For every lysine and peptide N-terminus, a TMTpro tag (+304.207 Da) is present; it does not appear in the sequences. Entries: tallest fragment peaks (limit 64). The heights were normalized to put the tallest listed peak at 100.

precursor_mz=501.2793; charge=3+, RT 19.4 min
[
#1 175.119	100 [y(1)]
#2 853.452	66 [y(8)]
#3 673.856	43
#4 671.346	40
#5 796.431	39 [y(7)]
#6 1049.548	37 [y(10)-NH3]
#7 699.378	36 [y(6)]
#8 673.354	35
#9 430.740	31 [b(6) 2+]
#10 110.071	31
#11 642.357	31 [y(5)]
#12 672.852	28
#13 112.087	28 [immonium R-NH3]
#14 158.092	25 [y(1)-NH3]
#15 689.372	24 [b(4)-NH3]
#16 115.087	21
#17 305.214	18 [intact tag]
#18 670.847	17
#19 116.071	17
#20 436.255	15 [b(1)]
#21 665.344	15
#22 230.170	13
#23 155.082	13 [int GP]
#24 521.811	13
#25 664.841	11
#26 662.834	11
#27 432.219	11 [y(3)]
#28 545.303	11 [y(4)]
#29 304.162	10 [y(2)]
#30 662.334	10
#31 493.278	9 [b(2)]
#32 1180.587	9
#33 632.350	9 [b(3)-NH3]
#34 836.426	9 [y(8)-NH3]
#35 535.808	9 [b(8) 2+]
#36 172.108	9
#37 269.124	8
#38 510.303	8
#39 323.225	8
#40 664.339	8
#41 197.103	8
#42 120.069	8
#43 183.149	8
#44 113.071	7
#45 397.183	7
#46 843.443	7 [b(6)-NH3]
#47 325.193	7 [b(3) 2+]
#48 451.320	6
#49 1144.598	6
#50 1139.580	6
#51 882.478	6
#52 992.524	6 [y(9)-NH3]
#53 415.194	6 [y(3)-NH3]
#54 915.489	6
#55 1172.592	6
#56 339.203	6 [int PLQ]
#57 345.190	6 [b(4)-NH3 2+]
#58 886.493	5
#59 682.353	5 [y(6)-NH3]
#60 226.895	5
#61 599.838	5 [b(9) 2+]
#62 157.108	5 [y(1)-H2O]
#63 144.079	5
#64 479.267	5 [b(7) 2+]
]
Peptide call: MGRGPGPLQER
Est. probability: 0.99
Elemental formula: C57[13C]7H109N19[15N]2O18S; Theoretical neutral mass: 1500.8156 Da; Precursor error: +0.3 ppm; Protein match: Matrin-3 (MATR3, P43243); Residues: 253-263; Organism: Homo sapiens; Observed mass: 1500.816 Da

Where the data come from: Material from Homo sapiens was analysed. Conditions of this sample: strain: LNCaP; material: nuclear lysate. Enzyme used for proteolysis: trypsin. Data were collected with HCD fragmentation on Orbitrap Exploris 480.